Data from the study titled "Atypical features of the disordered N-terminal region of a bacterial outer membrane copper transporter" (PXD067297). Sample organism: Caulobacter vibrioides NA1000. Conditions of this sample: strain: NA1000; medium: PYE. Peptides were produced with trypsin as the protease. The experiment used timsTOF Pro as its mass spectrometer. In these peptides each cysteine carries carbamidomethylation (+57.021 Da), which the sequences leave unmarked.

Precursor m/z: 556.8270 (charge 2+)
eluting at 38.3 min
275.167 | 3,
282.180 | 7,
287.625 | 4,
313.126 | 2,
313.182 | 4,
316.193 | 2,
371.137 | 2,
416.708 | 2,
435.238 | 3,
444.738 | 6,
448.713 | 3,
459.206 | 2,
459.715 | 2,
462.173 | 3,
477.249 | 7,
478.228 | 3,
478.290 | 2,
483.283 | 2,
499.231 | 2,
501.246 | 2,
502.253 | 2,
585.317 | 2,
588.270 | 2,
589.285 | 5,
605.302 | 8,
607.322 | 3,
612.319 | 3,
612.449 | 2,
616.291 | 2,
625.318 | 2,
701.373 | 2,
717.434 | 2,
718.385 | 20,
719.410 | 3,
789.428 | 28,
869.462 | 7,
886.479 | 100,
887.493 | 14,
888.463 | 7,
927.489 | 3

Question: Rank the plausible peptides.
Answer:
1) ILPALQAMGAK 0.99

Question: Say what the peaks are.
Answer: y3 = 275.167 | internal LPA = 282.180 | y9-NH3++ = 435.238 | y5 = 477.249 | y6-NH3 = 588.270 | y6 = 605.302 | y7-NH3 = 701.373 | y7 = 718.385 | y8 = 789.428 | y9-NH3 = 869.462 | y9 = 886.479

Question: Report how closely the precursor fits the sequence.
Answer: The calculated m/z equals 556.8285; accordingly, the error equals -2.6 ppm.

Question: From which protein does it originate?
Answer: UDP-glucose 6-dehydrogenase (CCNA_02464, A0A0H3C951), residues 339 to 349.